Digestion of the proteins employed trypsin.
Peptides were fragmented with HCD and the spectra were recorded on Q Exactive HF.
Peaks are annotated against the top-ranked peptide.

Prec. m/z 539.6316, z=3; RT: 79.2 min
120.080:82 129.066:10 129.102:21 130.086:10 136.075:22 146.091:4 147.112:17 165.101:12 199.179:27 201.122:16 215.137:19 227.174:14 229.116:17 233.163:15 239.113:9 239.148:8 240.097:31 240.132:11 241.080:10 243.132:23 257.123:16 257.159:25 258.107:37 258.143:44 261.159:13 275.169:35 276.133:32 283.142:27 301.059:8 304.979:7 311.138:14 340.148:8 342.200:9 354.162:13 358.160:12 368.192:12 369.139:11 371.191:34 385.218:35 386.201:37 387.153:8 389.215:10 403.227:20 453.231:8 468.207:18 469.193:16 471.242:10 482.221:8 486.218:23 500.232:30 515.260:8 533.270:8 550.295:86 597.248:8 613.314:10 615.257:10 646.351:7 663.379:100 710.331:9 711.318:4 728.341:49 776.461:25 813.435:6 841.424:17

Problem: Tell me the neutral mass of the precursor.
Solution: Using (m/z − 1.00728) × 3, the mass is 1615.873 Da.

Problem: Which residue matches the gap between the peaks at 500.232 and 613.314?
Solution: The distance between the peaks is 113.082, which fits the residue mass of leucine or isoleucine (L/I), 113.084.

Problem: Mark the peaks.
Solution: 120.080 (Imm-F), 129.102 (y(1)-H2O), 130.086 (y(1)-NH3), 147.112 (y(1)), 199.179 (II-CO internal), 201.122 (LD-CO internal), 215.137 (a(2)), 227.174 (II internal), 229.116 (LD internal), 233.163 (LF-CO internal), 240.097 (EQ-H2O internal), 243.132 (b(2)), 257.123 (QQ internal), 257.159 (y(2)-H2O), 258.107 (EQ internal), 258.143 (y(2)-NH3), 261.159 (LF internal), 275.169 (y(2)), 276.133 (FQ internal), 340.148 (ELD-H2O internal), 342.200 (LDI internal), 354.162 (b(3)-NH3), 358.160 (ELD internal), 371.191 (b(3)), 385.218 (y(3)-H2O), 386.201 (y(3)-NH3), 389.215 (LFQ internal), 403.227 (y(3)), 471.242 (ELDI internal), 482.221 (b(4)-H2O), 486.218 (QELD internal), 500.232 (b(4)), 533.270 (y(4)-NH3), 550.295 (y(4)), 613.314 (b(5)), 646.351 (y(5)-NH3), 663.379 (y(5)), 710.331 (b(6)-H2O), 711.318 (b(6)-NH3), 728.341 (b(6)), 776.461 (y(6)), 813.435 (a(7)), 841.424 (b(7))

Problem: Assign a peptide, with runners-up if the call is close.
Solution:
1) LEQELDIILFQQK, 0.99

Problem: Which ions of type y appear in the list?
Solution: y1, y2, y3, y4, y5 and y6.

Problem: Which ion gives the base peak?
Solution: Peak at m/z 663.379, assigned y(5): the last 5 residues (LFQQK), charge 1+.